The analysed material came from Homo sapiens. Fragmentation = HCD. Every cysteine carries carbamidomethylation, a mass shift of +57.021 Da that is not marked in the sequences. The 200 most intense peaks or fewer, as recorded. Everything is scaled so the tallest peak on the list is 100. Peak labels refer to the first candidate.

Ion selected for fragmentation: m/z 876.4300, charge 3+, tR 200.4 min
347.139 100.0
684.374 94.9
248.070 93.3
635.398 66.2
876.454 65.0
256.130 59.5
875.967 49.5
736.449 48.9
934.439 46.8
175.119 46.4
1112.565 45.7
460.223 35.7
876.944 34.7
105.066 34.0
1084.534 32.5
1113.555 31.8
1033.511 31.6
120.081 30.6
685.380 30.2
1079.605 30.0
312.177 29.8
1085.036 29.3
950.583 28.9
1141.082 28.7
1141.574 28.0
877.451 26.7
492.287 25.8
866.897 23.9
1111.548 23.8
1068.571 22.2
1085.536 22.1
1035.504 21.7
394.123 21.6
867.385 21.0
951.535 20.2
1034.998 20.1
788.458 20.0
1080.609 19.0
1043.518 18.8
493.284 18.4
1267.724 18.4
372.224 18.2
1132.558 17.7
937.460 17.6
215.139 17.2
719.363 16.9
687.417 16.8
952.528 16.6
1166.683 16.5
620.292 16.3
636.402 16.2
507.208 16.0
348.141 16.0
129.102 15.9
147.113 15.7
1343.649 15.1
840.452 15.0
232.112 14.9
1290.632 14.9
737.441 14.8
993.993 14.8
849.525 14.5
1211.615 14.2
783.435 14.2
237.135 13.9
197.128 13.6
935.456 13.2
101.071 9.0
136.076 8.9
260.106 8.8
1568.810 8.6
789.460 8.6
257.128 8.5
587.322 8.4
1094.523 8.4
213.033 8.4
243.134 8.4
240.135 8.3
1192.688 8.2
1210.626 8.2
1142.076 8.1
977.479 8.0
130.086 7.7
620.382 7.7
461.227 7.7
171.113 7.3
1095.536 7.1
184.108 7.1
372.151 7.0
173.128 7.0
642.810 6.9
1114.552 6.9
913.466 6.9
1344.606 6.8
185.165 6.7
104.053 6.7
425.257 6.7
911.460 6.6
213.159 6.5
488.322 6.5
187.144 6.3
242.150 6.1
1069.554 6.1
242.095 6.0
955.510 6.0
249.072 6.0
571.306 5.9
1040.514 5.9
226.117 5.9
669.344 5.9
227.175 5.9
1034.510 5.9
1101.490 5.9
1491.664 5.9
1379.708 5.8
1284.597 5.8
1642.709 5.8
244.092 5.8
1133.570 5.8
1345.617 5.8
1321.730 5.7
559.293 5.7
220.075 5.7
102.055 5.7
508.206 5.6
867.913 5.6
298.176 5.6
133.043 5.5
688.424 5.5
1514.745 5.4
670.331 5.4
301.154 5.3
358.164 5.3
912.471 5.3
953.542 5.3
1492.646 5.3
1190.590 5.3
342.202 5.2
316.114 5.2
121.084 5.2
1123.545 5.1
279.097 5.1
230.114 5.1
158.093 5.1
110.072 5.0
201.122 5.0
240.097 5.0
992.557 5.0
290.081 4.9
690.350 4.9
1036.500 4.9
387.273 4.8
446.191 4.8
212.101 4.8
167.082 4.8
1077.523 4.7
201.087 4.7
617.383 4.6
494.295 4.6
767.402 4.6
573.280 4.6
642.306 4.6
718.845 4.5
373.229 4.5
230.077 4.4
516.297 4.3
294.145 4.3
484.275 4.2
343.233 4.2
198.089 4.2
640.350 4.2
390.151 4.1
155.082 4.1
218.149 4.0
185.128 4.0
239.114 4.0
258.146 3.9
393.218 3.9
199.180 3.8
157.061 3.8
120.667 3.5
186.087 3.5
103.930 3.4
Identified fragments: 101.071 Q immonium, 102.055 E immonium, 110.072 H immonium, 133.043 C(cam) immonium, 158.093 y1-NH3, 175.119 y1, 220.075 a2, 248.070 b2, 249.072 b2 13C, 312.177 y2, 316.114 DEA internal, 347.139 b3, 348.141 b3 13C, 425.257 y3, 460.223 b4, 461.227 b4 13C, 559.293 b5, 635.398 y5, 636.402 y5 13C, 736.449 y6, 849.525 y7, 950.583 y8, 977.479 y17(2+), 1034.998 y18(2+), 1035.504 y18(2+) 13C, 1079.605 y9, 1080.609 y9 13C, 1084.534 y19(2+), 1085.036 y19(2+) 13C, 1085.536 y19(2+) 13C2, 1132.558 y20-NH3(2+), 1141.082 y20(2+), 1141.574 y20(2+) 13C, 1142.076 y20(2+) 13C2, 1190.590 y21(2+), 1192.688 y10, 1321.730 y11, 1568.810 y13
Candidates:
#1 SCVIVDEAGQSCEIETLTPLIHR	almost certain, 99%
Elemental formula: C110H183N31O39S2
Theoretical neutral mass: 2626.2731 Da
Error: -1.9 ppm
Bonds covered: 16 of 22
Source protein: Probable helicase senataxin (SETX, Q7Z333)
Protein positions: 2176-2198
Organism: Homo sapiens
Residues whose order the peaks leave open: S1-C2, E7-Q10, S11-C12, P19-L20